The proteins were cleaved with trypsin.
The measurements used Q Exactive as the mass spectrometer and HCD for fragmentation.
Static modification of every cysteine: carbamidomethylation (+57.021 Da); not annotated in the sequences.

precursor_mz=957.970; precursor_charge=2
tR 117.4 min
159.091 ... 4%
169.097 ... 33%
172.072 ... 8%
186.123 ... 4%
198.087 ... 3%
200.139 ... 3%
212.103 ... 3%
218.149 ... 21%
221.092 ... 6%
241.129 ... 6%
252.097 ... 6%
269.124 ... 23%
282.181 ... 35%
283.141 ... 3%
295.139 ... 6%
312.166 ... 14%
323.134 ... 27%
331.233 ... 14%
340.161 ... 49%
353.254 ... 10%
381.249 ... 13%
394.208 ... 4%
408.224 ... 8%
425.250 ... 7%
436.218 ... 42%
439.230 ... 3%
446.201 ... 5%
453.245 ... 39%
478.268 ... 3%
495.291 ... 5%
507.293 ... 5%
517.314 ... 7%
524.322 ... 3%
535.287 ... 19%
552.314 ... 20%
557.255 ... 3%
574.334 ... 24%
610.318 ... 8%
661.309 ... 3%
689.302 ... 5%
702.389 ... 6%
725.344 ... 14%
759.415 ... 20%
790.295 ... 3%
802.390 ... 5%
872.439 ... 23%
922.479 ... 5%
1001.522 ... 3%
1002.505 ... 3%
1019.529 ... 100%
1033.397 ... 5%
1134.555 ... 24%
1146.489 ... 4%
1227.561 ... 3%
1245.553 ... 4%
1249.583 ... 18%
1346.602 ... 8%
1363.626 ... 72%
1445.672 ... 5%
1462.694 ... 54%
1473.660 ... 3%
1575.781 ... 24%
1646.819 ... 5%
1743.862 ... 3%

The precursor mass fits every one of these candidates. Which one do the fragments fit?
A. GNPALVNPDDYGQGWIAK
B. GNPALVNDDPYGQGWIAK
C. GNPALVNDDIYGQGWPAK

Option B: GNPALVNDDPYGQGWIAK. The b and y ions that match come to 19 for A, 21 for B and 15 for C.

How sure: confident, 98%
Peaks accounted for: 218.149 y2; 331.233 y3; 517.314 y4; 574.334 y5; 702.389 y6; 759.415 y7; 922.479 y8; 1019.529 y9; 1134.555 y10; 1249.583 y11; 1363.626 y12; 1462.694 y13; 1575.781 y14; 1646.819 y15; 1743.862 y16; 872.439 y16^2; 172.072 b2; 269.124 b3; 340.161 b4; 453.245 b5; 552.314 b6; 200.139 y2-H2O; 1002.505 y9-NH3; 1346.602 y12-NH3; 1445.672 y13-NH3; 252.097 b3-NH3; 323.134 b4-NH3; 436.218 b5-NH3; 535.287 b6-NH3; 241.129 a3; 312.166 a4; 425.250 a5; 524.322 a6; 169.097 internal PA; 212.103 internal NP; 221.092 internal YG; 282.181 internal PAL; 283.141 internal NPA; 381.249 internal PALV; 446.201 internal PYGQ; 495.291 internal PALVN; 610.318 internal PALVND; 689.302 internal PYGQGW; 159.091 immonium W